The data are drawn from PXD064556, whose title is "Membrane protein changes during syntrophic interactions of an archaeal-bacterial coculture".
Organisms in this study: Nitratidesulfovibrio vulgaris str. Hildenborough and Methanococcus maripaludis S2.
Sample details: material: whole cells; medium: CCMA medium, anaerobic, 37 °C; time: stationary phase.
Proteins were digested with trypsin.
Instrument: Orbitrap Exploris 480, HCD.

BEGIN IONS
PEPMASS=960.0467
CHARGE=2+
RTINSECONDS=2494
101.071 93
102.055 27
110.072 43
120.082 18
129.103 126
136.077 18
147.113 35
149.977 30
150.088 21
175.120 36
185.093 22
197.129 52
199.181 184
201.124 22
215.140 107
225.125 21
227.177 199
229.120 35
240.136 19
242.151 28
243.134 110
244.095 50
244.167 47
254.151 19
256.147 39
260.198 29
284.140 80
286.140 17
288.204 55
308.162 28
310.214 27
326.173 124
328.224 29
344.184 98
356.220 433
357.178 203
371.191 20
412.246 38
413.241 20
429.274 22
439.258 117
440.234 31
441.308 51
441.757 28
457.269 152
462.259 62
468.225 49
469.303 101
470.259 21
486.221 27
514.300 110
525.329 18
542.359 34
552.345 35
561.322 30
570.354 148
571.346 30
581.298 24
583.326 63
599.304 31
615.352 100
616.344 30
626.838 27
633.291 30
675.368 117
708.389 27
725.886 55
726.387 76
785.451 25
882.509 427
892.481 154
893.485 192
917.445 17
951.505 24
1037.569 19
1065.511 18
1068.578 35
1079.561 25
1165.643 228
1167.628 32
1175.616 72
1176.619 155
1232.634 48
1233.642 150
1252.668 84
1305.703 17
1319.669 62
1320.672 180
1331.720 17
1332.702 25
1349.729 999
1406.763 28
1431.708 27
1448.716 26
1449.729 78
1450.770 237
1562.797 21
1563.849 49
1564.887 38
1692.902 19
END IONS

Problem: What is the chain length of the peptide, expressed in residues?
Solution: 17 residues.

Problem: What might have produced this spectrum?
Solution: LIEITPSPWPGITPELR (almost certain)

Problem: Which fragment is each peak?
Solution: 102.055 is Imm-E, 175.120 is y1, 185.093 is PS internal, 197.129 is IT-H2O internal, 199.181 is a2, 215.140 is IT internal, 225.125 is IE-H2O internal, 227.177 is b2, 243.134 is IE internal, 256.147 is PW-CO internal, 284.140 is PW internal, 286.140 is TPS internal, 288.204 is y2, 326.173 is EIT-H2O internal, 328.224 is a3, 344.184 is EIT internal, 356.220 is b3, 441.308 is a4, 441.757 is y8++, 457.269 is IEIT internal, 468.225 is PSPW internal, 469.303 is b4, 514.300 is y4, 542.359 is a5, 552.345 is b5-H2O, 570.354 is b5, 583.326 is y10++, 615.352 is y5, 626.838 is y11++, 675.368 is y12++, 725.886 is y13++, 726.387 is y13++ M+1, 785.451 is y7, 882.509 is y8, 1037.569 is b9, 1068.578 is y9, 1165.643 is y10, 1252.668 is y11, 1331.720 is y12-H2O, 1332.702 is y12-NH3, 1349.729 is y12, 1450.770 is y13, 1563.849 is y14, 1692.902 is y15
Apparently also in the isolation window: LDQLESGPWPSFVSDIK, 2+, precursor 959.49. Ions: 147.113 is y1, 229.120 is b2, 260.198 is y2, 357.178 is b3, 462.259 is y4, 599.304 is b5, 892.481 is y8, 1175.616 is y10, 1232.634 is y11, 1319.669 is y12, 1448.716 is y13